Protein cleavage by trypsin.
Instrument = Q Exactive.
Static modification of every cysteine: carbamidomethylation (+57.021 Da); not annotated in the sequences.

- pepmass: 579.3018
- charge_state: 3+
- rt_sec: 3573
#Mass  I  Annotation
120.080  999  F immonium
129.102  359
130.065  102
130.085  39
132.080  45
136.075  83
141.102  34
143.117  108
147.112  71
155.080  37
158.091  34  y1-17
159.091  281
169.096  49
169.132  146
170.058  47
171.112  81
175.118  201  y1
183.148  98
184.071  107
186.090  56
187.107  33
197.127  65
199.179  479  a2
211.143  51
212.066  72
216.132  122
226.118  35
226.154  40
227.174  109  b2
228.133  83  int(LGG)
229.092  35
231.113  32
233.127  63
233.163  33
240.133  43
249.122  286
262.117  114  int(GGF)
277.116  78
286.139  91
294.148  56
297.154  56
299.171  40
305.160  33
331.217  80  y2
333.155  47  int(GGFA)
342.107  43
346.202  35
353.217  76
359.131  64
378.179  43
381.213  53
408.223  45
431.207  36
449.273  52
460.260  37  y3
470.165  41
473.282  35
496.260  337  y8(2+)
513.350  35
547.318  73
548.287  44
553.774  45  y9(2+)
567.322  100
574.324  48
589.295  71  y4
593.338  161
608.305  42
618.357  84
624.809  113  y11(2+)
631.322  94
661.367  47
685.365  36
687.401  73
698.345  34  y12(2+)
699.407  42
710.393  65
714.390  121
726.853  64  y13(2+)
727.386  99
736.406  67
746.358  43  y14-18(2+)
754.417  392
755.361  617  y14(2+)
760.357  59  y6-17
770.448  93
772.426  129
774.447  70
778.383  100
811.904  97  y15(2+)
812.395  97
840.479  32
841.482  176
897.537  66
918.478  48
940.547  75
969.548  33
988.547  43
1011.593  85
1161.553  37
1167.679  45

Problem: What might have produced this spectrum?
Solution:
- LLGGFAADTLTSEERR [0.99]
Looks chimeric with: APKPAQPVLATAGVAVAAADRPLK (4+), giving 147.112 (y1), 169.096 (b2), 513.350 (y4), 593.338 (b6), 699.407 (y6), 770.448 (y7), 841.482 (y8), 940.547 (y9), 1011.593 (y10), 1167.679 (y12)